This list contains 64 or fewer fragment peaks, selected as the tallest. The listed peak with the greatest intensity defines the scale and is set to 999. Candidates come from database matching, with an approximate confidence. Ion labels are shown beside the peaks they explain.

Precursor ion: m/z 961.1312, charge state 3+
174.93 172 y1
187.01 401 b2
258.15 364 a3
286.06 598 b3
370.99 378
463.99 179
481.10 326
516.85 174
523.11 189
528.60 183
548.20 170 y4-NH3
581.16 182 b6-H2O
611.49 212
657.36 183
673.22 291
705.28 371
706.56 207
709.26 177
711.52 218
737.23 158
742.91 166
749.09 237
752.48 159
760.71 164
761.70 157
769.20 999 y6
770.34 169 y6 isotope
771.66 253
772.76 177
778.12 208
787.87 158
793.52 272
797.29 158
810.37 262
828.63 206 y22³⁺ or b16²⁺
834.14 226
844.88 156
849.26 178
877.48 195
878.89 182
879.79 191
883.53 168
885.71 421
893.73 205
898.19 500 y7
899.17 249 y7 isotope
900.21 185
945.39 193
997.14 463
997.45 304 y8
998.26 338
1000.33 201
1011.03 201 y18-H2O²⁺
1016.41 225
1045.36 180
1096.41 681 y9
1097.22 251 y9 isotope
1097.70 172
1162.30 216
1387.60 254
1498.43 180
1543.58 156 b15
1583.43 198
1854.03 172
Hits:
- EGVITVEDGKSLADELEVVEGM[Oxidation]QFDR (confidence 90%)
Modifications: oxidation on M22
Chemical formula: C122H197N31O47S
Precursor error: +0.7 ppm
Intensity explained: 35%
Bond coverage: 8 of 25
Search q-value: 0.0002
Protein match: Chaperonin GroEL (groEL, Q0KDR7)
Protein's organism: Cupriavidus necator
Residues whose order the peaks leave open: E1-G2, I4-E15, L16-E17, G21-D25

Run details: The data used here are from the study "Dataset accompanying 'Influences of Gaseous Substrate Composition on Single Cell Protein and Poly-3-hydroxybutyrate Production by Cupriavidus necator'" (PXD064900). The sample derives from Cupriavidus necator H16. Sample details: strain: H16 (ATCC 17699); material: cell pellet; medium: defined minimal medium DSM 55 modified. Proteolysis was carried out with trypsin. Run on Orbitrap Fusion Lumos. Fragment tolerance: 0.5 m/z.